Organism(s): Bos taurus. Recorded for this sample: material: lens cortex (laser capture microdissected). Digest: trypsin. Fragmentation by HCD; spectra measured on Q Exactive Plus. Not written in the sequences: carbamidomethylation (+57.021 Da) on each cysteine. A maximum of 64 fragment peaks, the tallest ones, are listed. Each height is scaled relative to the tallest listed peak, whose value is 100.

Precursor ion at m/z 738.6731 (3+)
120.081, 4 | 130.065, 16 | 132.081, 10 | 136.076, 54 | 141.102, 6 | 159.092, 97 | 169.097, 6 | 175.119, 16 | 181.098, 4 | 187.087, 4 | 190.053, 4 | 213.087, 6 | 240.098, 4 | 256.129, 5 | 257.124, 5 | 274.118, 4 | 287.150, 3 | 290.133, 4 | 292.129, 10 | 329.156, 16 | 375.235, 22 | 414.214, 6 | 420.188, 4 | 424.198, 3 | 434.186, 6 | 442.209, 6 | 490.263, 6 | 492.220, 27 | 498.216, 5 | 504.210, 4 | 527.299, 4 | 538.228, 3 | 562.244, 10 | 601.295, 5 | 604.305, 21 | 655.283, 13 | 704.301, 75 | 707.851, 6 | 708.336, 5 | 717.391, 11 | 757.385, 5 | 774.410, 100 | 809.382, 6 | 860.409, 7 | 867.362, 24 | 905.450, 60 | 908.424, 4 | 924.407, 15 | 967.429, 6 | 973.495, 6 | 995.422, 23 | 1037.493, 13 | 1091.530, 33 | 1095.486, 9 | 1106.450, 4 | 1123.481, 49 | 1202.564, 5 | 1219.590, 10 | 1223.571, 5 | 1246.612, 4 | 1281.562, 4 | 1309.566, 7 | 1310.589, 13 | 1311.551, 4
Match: RGDYPDYQQWMGLNDSIR [very high]
Mods: none | Molecular formula: C96H140N28O31S | Calculated monoisotopic mass: 2212.9960 Da | Mass error: +0.7 ppm | Intensity explained: 80% | Bonds covered: 13 of 17 | Measured neutral mass: 2212.997 Da | Order not shown by the fragments: R1-D3, P5-D6, S16-I17
Assigned peaks: 175.119 = y1; 375.235 = y3; 490.263 = y4; 604.305 = y5; 717.391 = y6; 774.410 = y7; 905.450 = y8; 1091.530 = y9; 1219.590 = y10; 329.156 = b3; 492.220 = b4; 704.301 = b6; 867.362 = b7; 434.186 = b7++; 995.422 = b8; 498.216 = b8++; 1123.481 = b9; 562.244 = b9++; 1309.566 = b10; 655.283 = b10++; 757.385 = y7-NH3; 1202.564 = y10-NH3; 601.295 = y10-H2O++; 1106.450 = b9-NH3; 967.429 = a8; 1095.486 = a9; 1281.562 = a10; 213.087 = internal PD; 257.124 = internal QQ; 292.129 = internal YQ; 420.188 = internal YQQ; 504.210 = internal PDYQ; 136.076 = immonium Y; 159.092 = immonium W